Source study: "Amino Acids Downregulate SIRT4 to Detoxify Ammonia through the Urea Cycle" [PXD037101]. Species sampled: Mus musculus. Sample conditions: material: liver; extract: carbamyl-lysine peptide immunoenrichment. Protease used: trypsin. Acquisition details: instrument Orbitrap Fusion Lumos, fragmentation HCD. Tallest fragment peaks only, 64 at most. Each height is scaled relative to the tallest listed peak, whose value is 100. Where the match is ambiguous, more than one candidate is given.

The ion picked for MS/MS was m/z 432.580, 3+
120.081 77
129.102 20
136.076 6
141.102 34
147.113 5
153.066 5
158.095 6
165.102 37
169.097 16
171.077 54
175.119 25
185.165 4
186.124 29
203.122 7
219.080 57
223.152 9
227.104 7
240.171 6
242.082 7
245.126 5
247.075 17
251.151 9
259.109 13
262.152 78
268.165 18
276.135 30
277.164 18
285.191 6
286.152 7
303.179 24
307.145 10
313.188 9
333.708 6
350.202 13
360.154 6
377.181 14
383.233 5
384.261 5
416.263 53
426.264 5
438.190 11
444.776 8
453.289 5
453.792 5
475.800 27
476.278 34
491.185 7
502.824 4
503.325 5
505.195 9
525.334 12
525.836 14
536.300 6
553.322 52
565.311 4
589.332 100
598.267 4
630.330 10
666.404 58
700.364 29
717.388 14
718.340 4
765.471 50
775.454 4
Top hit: DMVK(+57.02)VLHIQR
Conf.: fairly high
Elemental formula: C56H98N18O15S | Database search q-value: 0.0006 | Organism: Mus musculus | Residues whose order the peaks leave open: D1-M2
Fragment ions: 158.095 y1-17; 175.119 y1; 219.080 a2; 247.075 b2; 277.164 y4(2+); 286.152 y2-17; 303.179 y2; 333.708 y5(2+); 384.261 int(VK(+57.02)V); 416.263 y3; 475.800 y7(2+); 525.334 y8(2+); 525.836 y8(2+) iso1; 536.300 y4-17; 553.322 y4; 630.330 b5; 666.404 y5; 765.471 y6